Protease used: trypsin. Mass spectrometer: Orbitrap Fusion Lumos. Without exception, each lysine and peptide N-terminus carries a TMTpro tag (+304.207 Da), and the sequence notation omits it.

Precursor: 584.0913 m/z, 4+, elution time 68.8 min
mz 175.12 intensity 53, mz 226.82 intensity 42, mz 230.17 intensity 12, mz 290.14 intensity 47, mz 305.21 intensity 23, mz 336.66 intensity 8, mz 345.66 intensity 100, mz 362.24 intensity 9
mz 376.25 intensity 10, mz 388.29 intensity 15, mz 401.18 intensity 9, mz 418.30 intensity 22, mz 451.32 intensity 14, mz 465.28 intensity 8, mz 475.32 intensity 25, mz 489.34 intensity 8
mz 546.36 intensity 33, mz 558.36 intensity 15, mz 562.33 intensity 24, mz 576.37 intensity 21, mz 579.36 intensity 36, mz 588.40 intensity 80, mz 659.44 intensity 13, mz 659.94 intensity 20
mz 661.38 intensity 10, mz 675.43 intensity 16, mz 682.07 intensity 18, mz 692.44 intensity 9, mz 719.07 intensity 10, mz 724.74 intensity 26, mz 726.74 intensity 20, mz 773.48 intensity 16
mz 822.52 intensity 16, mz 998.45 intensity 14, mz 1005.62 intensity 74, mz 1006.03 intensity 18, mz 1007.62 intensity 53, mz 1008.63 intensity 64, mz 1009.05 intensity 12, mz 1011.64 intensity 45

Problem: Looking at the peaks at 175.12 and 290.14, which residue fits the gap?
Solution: The interval measures 115.02 and matches aspartate (D), residue mass 115.03.

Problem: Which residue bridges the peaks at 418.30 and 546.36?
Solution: For a gap of 128.06, the match is glutamine (Q), with residue mass 128.06.

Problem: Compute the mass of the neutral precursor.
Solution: 2332.336 Da, i.e. (m/z − 1.00728) × 4.

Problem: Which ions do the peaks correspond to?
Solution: 175.12 (y1) | 290.14 (y2) | 345.66 (y5^2) | 418.30 (b1) | 546.36 (b2) | 659.44 (b3) | 773.48 (b4) | 659.94 (b6^2) | 822.52 (b9^2) | 682.07 (b12^3) | 336.66 (y5-H2O^2) | 998.45 (y8-NH3) | 401.18 (int(DER)) | 305.21 (cleaved tag)

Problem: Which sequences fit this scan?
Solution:
* LQINLKPLDERDDR | 0.99

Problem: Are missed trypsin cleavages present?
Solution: 1 found, after R11.

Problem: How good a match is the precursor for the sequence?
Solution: Expected m/z 584.0913; deviation 0.0 ppm.